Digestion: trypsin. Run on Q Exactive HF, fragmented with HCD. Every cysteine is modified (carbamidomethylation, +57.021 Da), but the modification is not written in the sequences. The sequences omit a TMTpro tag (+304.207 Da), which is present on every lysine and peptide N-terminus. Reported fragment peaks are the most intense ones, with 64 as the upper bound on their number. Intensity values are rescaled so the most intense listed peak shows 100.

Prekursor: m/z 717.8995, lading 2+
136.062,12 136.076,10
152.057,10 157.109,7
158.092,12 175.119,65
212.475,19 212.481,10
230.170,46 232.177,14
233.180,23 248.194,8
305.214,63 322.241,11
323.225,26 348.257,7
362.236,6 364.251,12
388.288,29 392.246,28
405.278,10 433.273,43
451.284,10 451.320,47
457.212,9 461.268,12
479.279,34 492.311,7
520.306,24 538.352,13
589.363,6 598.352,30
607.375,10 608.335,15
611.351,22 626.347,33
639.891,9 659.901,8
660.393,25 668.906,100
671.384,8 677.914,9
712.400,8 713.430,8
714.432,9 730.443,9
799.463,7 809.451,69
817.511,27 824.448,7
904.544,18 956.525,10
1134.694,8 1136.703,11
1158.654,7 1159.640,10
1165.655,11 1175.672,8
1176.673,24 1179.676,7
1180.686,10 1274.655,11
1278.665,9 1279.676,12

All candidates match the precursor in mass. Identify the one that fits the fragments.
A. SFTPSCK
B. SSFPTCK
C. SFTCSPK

Answer: B
The counts of b and y ions that match are 4 for A, 9 for B and 2 for C.

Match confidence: confident
Annotated peaks:
intact tag	305.214
a(1)	364.251
b(1)	392.246
a(2)	451.284
y(1)	451.320
b(2)-H2O	461.268
b(2)	479.279
a(3)	598.352
b(3)-H2O	608.335
y(2)	611.351
b(3)	626.347
y(3)	712.400
y(4)	809.451
b(5)	824.448
y(5)	956.525